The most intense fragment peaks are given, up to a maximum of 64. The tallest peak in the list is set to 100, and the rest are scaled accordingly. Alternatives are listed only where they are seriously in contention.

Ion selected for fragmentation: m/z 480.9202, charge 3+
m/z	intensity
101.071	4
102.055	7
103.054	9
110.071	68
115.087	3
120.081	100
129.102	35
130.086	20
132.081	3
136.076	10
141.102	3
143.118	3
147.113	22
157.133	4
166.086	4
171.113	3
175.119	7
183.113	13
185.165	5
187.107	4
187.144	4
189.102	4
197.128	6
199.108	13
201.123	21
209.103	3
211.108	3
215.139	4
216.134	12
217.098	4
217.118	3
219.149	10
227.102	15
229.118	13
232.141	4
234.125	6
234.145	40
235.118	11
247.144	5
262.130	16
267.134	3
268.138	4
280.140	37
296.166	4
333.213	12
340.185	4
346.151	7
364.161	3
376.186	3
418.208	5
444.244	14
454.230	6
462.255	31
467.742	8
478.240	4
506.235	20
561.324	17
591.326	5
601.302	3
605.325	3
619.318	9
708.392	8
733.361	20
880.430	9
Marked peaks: 102.055 (imm(E)), 110.071 (imm(H)), 115.087 (a(2)), 120.081 (imm(F)), 129.102 (y(1)-18), 130.086 (y(1)-17), 147.113 (y(1)), 187.107 (internal VS), 189.102 (b(4)^2), 199.108 (internal PE-28), 201.123 (internal VE-28), 209.103 (internal AH), 211.108 (internal VE-18), 216.134 (y(2)-18), 217.118 (y(2)-17), 219.149 (internal FV-28), 227.102 (internal PE), 229.118 (internal VE), 234.145 (y(2)), 235.118 (internal HP), 247.144 (internal FV), 262.130 (b(3)-18), 280.140 (b(3)), 333.213 (y(3)), 340.185 (internal PEL), 346.151 (internal HPE-18), 364.161 (internal HPE), 376.186 (internal FVE), 444.244 (y(4)-18), 454.230 (internal PELN), 462.255 (y(4)), 478.240 (a(5)), 506.235 (b(5)), 561.324 (y(5)), 591.326 (a(6)), 619.318 (b(6)), 708.392 (y(6)), 733.361 (b(7)), 880.430 (b(8))
Peptide call: AAHPELNFVEVSK
Match probability: 99%
Runners-up: none
Modified residues: none
Elemental formula: C65H101N17O20
Intensity explained: 84%
Cleavages seen: 10 of 12
Order not shown by the fragments: A1-H3

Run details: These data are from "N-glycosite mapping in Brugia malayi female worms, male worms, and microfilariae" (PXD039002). Organism: Brugia malayi. Experimental condition: material: microfilariae; time: microfilariae; treatment: PNGase F deglycosylation in 18O water; extract: total tryptic peptides (no enrichment). The proteins underwent trypsin digestion. The mass spectrometer used was Q Exactive, with HCD as the fragmentation method.